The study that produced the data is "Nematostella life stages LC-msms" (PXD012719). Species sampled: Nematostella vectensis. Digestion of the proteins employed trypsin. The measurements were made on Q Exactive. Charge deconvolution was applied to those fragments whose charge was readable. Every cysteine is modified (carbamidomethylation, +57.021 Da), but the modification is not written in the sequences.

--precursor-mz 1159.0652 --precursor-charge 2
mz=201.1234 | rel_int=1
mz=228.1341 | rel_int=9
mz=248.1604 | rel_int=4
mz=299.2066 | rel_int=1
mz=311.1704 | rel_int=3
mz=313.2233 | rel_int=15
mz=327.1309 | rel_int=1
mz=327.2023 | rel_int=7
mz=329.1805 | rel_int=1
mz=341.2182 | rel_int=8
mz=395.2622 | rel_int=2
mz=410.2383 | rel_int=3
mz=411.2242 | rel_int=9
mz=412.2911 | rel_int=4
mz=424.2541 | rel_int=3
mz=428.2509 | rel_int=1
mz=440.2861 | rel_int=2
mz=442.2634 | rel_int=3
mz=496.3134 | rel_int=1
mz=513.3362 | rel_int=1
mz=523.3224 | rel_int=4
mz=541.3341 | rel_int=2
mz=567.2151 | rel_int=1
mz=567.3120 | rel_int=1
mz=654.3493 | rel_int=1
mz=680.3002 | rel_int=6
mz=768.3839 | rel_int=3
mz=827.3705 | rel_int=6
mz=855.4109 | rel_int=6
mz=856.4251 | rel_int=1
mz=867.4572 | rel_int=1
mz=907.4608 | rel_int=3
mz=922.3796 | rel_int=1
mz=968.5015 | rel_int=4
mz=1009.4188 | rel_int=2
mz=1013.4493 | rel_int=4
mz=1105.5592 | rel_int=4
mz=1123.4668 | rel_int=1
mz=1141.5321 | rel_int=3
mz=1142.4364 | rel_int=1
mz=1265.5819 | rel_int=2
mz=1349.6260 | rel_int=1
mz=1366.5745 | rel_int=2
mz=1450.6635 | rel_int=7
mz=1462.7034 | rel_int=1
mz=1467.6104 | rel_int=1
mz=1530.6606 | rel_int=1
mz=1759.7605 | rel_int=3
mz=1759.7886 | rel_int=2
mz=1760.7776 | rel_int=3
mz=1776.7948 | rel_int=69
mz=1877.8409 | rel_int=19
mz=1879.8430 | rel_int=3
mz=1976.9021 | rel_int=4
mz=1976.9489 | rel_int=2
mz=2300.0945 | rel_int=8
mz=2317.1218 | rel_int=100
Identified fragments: int. VT (201.1234), b3 (228.1341), y2 (248.1604), a4 (313.2233), int. PND (327.1309), int. GGIV (327.2023), b4 (341.2182), y3 (411.2242), a5 (412.2911), b5 (440.2861), a6 (513.3362), b6-H2O (523.3224), b6 (541.3341), y5 (567.3120), y6 (654.3493), y7 (768.3839), y8 (855.4109), b9 (867.4572), b10-NH3 (907.4608), y9 (968.5015), y10 (1105.5592), y11 (1265.5819), b13 (1349.6260), y13 (1450.6635), b14 (1462.7034), y16-NH3 (1759.7605), y16-NH3+i (1760.7776), y16 (1776.7948), y17 (1877.8409), y18 (1976.9021), precursor (2317.1218)
Possible peptides:
1) LGGIVTPNDGQCHLSNSGVYTK (confidence 99%)
Elemental formula: C98H157N29O34S
Error: -0.4 ppm
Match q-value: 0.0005
Source protein: Integrin beta (NEMVEDRAFT_v1g91193, A7RRW0)